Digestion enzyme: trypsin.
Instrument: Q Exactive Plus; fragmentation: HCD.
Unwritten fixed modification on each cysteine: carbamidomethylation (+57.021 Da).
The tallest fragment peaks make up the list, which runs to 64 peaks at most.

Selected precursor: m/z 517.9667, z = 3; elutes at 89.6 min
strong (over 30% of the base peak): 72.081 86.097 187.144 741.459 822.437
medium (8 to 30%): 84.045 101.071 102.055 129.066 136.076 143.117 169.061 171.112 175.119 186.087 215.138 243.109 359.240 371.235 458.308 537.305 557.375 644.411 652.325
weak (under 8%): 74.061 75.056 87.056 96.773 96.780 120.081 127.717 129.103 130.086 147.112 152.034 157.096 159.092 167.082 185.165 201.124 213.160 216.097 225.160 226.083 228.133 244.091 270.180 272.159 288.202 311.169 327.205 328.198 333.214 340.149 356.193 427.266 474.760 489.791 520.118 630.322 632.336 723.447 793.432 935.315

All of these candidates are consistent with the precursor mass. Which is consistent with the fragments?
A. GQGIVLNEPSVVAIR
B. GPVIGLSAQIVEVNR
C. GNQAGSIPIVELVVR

Selected: A, GQGIVLNEPSVVAIR. The b and y ions that match come to 11 for A, 1 for B and 1 for C.

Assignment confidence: 0.99
Ion assignments: imm V (72.081), imm E-H2O (84.045), imm L/I (86.097), imm N (87.056), imm Q (101.071), imm E (102.055), int GI-CO (143.117), b2-NH3 (169.061), int GI (171.112), y1 (175.119), int IV-CO (185.165), b2 (186.087), int IV (213.160), int NE-CO (216.097), b3-NH3 (226.083), int LN (228.133), b3 (243.109), int NE (244.091), int GIV (270.180), y2 (288.202), int VLN (327.205), a4 (328.198), b4 (356.193), y3 (359.240), y7²⁺ (371.235), y4 (458.308), y5 (557.375), y6 (644.411), y7-H2O (723.447), y7 (741.459)
Looks chimeric with: TLGLDGFSVK, charge 2, m/z 518.79; its peaks: y1 (147.112), b2 (215.138), b3 (272.159), y3 (333.214), y5 (537.305), y6 (652.325), y8 (822.437)